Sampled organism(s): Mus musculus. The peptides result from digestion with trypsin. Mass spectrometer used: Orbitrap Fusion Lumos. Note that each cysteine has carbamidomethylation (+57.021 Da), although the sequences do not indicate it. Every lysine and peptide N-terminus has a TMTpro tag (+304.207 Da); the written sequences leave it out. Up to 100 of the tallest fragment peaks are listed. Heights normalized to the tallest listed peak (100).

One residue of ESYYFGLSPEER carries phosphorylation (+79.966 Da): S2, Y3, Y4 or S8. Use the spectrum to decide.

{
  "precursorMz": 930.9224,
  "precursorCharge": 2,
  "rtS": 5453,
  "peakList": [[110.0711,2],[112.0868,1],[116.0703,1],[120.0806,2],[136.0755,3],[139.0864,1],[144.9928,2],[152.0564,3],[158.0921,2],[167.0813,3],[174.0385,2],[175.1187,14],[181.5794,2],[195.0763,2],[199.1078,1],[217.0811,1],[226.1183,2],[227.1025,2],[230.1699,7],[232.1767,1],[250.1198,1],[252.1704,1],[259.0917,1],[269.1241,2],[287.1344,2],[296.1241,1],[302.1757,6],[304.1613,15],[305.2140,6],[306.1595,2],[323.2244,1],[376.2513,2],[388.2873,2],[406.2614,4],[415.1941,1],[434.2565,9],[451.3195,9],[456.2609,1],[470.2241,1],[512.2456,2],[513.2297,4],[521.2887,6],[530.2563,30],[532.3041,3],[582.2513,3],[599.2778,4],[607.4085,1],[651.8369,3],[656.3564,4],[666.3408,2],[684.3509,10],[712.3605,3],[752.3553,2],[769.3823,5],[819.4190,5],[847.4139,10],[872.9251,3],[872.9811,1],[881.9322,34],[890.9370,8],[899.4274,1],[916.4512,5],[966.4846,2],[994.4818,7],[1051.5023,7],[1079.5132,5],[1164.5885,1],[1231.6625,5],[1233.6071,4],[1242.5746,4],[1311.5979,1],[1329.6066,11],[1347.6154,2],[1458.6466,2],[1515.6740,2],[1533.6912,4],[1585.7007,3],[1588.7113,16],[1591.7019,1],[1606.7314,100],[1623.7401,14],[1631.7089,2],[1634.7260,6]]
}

The site of modification is S8; the peptide is ESYYFGLS(+79.97)PEER. Agreement with b4 at 847.4139, b5 at 994.4818 and b6 at 1051.5023 is found for S8 but not for Y4. Agreement with b3 at 684.3509, b4 at 847.4139 and b5 at 994.4818 is found for S8 but not for Y3. The ions b3 at 684.3509, b4 at 847.4139 and b5 at 994.4818 fit S8 and not S2.

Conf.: confident
Interpreted peaks: imm R-NH3 (112.09); imm F (120.08); imm Y (136.08); y1-NH3 (158.09); y1 (175.12); internal PE-CO (199.11); internal PE (227.10); internal EE (259.09); y2-NH3 (287.13); y2 (304.16); intact tag (305.21); a1 (406.26); y3-H2O (415.19); b1 (434.26); y4-H2O (512.25); y4-NH3 (513.23); b2 (521.29); y4 (530.26); y5-H3PO4 (599.28); a3 (656.36); b3-H2O (666.34); b3 (684.35); y6-H3PO4 (712.36); y7-H3PO4 (769.38); a4 (819.42); b4 (847.41); precursor-H3PO4²⁺ (881.93); y8-H3PO4 (916.45); a5 (966.48); b5 (994.48); b6 (1051.50); y9-H3PO4 (1079.51); b7 (1164.59); b8-H3PO4 (1233.61); y10-H3PO4 (1242.57); y11-H3PO4 (1329.61)